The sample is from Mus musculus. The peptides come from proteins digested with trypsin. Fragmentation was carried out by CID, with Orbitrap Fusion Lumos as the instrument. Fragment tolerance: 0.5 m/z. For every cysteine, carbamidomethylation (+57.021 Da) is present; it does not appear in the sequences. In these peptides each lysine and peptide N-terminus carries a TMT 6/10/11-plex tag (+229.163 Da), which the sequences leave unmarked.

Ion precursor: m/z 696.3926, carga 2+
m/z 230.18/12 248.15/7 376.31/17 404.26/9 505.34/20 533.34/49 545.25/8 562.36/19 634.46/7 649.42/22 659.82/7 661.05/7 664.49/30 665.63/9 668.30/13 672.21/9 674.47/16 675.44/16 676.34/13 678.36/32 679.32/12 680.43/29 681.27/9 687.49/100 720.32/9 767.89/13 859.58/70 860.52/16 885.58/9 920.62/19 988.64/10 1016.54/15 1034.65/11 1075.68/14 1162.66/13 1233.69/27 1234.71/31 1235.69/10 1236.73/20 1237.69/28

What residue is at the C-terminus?
Lysine [K].

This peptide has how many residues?
9 residues in total.

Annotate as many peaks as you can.
562.36 y3
649.42 y4
859.58 y6
988.64 y7
1075.68 y8
404.26 b2
533.34 b3
1016.54 b8
545.25 y3-NH3
376.31 y1 or a2
505.34 y2 or a3
687.49 p-H2O(2+)
860.52 y6 M+1

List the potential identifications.
SSEPLSGEK (firm)

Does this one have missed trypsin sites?
None.

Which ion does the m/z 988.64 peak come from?
m/z 988.64 is labelled y7, which refers to the last 7 residues (EPLSGEK), charge 1+.